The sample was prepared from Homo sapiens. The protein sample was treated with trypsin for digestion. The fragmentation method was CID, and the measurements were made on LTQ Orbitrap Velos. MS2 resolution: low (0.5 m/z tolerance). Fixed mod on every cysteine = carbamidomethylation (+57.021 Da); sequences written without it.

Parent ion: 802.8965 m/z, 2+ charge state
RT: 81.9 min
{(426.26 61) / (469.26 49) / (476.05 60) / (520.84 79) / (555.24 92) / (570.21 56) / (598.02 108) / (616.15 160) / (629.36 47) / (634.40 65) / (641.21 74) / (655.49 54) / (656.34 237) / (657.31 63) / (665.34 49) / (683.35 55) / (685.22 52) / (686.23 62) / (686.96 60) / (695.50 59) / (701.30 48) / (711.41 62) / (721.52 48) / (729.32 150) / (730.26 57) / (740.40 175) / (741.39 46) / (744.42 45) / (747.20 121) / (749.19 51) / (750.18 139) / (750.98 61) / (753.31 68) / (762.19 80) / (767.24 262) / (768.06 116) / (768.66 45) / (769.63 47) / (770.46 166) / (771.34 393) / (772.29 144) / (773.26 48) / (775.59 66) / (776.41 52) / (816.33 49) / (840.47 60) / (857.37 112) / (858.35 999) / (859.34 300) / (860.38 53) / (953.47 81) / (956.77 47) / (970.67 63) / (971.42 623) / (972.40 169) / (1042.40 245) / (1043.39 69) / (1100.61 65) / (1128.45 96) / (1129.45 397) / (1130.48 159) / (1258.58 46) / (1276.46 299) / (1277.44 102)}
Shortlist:
#1 SGAIM(ox)SALSDTEIQR(+10): secure
Mods: oxidation on M5 and a heavy SILAC label on R15
Formula: C58[13C]6H111N15[15N]4O26S
Precursor error: +2.1 ppm
Neutral mass: 1603.778 Da
Order taken from the database: S1-I4, I13-R15
Assignments: y3 = 426.26 | b5 = 476.05 | y4 = 555.24 | b7-H2O = 616.15 | y5 = 656.34 | y5 M+1 = 657.31 | b8-H2O = 729.32 | b8-H2O M+1 = 730.26 | b8 = 747.20 | y6-H2O = 753.31 | y6 = 771.34 | y6 M+1 = 772.29 | b9-H2O = 816.33 | y7 = 858.35 | y7 M+1 = 859.34 | y8-H2O = 953.47 | y8 = 971.42 | y8 M+1 = 972.40 | y9 = 1042.40 | y9 M+1 = 1043.39 | y10 = 1129.45 | y10 M+1 = 1130.48 | y11-H2O = 1258.58 | y11 = 1276.46 | y11 M+1 = 1277.44